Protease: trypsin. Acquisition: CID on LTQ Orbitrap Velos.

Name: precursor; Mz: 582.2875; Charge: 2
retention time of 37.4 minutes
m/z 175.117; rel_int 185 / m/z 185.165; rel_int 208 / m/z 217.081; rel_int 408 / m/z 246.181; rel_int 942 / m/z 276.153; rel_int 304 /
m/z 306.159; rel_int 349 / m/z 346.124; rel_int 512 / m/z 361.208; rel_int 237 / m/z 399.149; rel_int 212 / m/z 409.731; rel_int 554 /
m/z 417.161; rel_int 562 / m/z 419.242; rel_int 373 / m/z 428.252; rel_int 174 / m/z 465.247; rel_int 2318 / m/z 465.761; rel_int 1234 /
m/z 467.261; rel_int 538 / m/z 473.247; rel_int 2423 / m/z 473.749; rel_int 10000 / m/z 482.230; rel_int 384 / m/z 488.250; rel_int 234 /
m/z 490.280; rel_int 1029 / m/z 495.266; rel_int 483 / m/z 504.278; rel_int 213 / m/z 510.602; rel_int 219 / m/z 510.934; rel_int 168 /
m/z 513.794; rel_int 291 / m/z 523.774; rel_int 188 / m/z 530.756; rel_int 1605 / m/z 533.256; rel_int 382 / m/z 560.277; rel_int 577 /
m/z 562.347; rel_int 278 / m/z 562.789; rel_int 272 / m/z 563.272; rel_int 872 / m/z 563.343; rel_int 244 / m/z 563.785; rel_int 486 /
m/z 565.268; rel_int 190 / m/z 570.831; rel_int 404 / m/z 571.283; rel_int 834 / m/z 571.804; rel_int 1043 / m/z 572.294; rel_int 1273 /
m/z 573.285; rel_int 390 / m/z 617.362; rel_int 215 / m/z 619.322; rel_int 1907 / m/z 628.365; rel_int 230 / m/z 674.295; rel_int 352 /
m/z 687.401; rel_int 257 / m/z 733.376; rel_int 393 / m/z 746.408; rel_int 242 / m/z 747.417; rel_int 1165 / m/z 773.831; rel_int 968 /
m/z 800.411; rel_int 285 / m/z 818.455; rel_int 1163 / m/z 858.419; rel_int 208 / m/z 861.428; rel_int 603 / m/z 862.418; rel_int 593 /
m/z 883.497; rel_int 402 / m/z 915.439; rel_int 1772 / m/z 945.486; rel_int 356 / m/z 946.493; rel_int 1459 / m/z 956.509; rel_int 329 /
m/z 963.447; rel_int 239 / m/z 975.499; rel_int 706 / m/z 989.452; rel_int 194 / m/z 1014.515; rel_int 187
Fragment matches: y1 = 175.117, y2 = 306.159, y3 = 419.242, y4 = 490.280, y5 = 619.322, y6 = 747.417, y7 = 818.455, y7²⁺ = 409.731, b2 = 217.081, b3 = 346.124, b4 = 417.161, b6 = 674.295, b8 = 858.419, b9 = 989.452, y8-H2O²⁺ = 465.247, b4-H2O = 399.149, p-H2O²⁺ = 573.285
Peptide call: TDEAKEALMR - 99%
Molecular formula: C47H82N14O18S
Backbone bonds with an ion: 8 of 9
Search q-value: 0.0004
Measured neutral mass: 1162.560 Da